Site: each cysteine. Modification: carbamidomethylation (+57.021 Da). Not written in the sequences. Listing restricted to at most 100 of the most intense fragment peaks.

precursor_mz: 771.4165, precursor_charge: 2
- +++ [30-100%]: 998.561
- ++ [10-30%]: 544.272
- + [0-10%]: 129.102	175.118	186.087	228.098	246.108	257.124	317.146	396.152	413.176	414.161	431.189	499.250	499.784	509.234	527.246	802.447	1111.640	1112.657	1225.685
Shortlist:
* SSAANIPVNLALSER	0.90
Modified residues: none
Molecular formula: C65H112N20O23
Mass error: -1.6 ppm
Backbone bonds with an ion: 6 of 14
From protein: Serine/threonine transporter SstT (sstT, Q88K49)
Location: 261-275
Precursor neutral mass: 1540.818 Da
Residues the ladder does not order: S1-A3, P7-V8, N9-E14
Annotation:
998.561,y9
544.272,b6
414.161,b5-17
431.189,b5
228.098,b3-18
1225.685,y11
246.108,b3
527.246,b6-17
1111.640,y10
317.146,b4
257.124,internal-AAN
413.176,b5-18
175.118,y1
802.447,y7
186.087,internal-AN
499.784,y9^2

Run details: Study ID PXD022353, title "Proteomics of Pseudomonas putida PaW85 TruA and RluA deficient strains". The sample analysed here came from Pseudomonas putida KT2440. Sample conditions: strain: PaW85 (KT2440 isogenic); material: whole cells; genotype: wild type; medium: M9 glucose + casamino acids; time: mid-log phase. Protease for the digest: trypsin. MS/MS acquired on LTQ Orbitrap XL.